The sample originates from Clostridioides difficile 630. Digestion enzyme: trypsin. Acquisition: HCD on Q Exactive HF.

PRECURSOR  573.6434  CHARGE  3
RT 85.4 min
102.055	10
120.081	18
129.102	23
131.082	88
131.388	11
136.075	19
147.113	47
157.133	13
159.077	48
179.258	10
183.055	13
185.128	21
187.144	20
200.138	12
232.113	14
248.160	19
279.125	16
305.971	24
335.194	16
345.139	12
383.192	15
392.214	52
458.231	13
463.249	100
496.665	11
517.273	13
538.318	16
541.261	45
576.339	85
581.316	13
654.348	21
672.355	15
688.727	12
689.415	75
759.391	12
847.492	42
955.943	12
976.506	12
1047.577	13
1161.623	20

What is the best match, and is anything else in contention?
SAADLTLAESALLAGSTK 0.99

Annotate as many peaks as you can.
  102.055 Imm-E
  129.102 y1-H2O+
  131.082 a2+
  147.113 y1+
  157.133 int LA-CO
  159.077 b2+
  185.128 int LA
  248.160 y2+
  335.194 y3+
  345.139 b4+
  392.214 y4+
  458.231 b5+
  463.249 y5+
  541.261 b6-H2O+
  576.339 y6+
  654.348 b7-H2O+
  672.355 b7+
  689.415 y7+
  847.492 y9+
  1047.577 y11+

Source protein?
Penicillin-binding protein 1A (CD630_07810, Q189X7), residues 236 to 253.

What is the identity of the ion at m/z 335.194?
At m/z 335.194: y3+, corresponding to the last 3 residues (STK), charge 1+.

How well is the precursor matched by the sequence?
The expected m/z is 573.6439, making the error -0.8 ppm.